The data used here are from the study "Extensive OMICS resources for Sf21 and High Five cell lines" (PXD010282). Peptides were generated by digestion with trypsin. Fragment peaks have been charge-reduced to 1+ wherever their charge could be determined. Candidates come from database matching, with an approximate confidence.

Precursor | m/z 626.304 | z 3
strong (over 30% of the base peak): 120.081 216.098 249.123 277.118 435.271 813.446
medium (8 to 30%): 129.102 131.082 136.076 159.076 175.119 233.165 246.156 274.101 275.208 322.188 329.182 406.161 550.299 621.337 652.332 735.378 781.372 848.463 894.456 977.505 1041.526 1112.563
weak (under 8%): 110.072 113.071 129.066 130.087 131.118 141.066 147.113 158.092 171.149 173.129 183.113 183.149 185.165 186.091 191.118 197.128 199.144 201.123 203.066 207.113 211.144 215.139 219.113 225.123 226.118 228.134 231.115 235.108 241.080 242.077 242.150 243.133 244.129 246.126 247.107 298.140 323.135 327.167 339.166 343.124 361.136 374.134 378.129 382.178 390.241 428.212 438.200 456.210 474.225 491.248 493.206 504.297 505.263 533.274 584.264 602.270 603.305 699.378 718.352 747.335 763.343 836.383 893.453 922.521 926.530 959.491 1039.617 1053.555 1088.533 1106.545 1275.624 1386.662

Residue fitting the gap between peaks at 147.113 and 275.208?
The difference is 128.095, which corresponds to lysine (K), residue mass 128.095.

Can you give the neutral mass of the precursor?
The neutral mass is 1875.890 Da, from (m/z − 1.00728) × 3.

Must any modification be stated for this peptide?
No modification to report.

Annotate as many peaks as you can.
y_1 +K (147.113), y_2 +K (275.208), y_4 +DD (505.263), y_5 +F (652.332), y_6 +E (781.372), y_7 +I (894.456), y_8 +F (1041.526), y_9 +A (1112.563), y_10 +Y (1275.624), b_2 +TG (159.076), b_3 +D (274.101), b_4 +S (361.136), b_5 +L (474.225), b_8 +QYA (836.383), y_1-18 (129.102), y_1-17 (130.087), y_4-18^2+ (244.129), y_11-17 (1386.662), b_2-18 (141.066), b_4-18 (343.124), b_5-18 (456.210), b_6-18 (584.264), b_7-18 (747.335), a_2 (131.082), internal-SLQ (329.182), internal-FDD (378.129), internal-YAF (382.178), imm. F (120.081), imm. Y (136.076)

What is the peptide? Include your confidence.
TGDSLQYAFIEFDDKK (confidence 0.99)